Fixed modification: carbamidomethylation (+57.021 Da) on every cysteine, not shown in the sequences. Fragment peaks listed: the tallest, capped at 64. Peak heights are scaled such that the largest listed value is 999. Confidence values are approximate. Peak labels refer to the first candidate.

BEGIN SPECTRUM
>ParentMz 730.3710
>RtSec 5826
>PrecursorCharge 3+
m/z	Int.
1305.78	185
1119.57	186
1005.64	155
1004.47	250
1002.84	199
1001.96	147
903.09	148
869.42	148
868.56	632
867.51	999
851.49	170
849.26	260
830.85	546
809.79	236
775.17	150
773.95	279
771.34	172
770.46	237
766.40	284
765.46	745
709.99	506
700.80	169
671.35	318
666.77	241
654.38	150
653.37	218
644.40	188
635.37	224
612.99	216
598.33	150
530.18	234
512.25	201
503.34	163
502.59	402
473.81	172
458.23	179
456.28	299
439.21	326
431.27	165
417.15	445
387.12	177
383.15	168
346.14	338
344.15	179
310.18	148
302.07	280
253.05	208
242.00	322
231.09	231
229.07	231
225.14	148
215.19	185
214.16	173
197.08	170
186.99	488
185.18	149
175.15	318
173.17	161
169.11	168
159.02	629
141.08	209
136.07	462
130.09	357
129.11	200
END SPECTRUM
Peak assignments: y1 (175.15); y4 (456.28); y6 (671.35); y7 (770.46); y8 (867.51); y9 (1004.47); y9^2+ (502.59); y10 (1119.57); y11 (1305.78); y12^2+ (709.99); y12^3+ (473.81); y13^2+ (773.95); y14^2+ (830.85); y17^2+ (1001.96); b2 (186.99); b3 (302.07); b4 (417.15); b5 (530.18); y4-17 (439.21); y11-18^2+ (644.40); b2-18 (169.11); b5-18 (512.25); y11^2+ or y6-18 (653.37); y8 iso1 (868.56); y9 iso1 (1005.64)
Top hit: ADDDLLQLWDHPVNTPALR
P(correct): 99%
Also possible: none
Formula: C97H149N27O31
Theoretical neutral mass: 2188.0913 Da
Precursor mass error: -0.1 ppm
Intensity explained: 48%
Bonds covered: 14 of 18
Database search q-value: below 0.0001
Taxon: Mycolicibacterium smegmatis
Neutral mass: 2188.091 Da

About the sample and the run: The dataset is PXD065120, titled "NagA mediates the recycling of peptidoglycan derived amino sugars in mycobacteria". Material from Mycolicibacterium smegmatis was analysed. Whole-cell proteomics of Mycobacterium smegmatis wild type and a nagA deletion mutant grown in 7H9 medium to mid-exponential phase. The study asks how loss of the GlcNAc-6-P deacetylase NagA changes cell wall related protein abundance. Recorded for this sample: material: whole cells; medium: Middlebrook 7H9; time: mid-exponential phase (OD600 0.8); genotype: nagA deletion mutant. Digestion enzyme: trypsin. Analysis was carried out on Orbitrap Fusion. Fragment masses are of low resolution, good to about 0.5 m/z.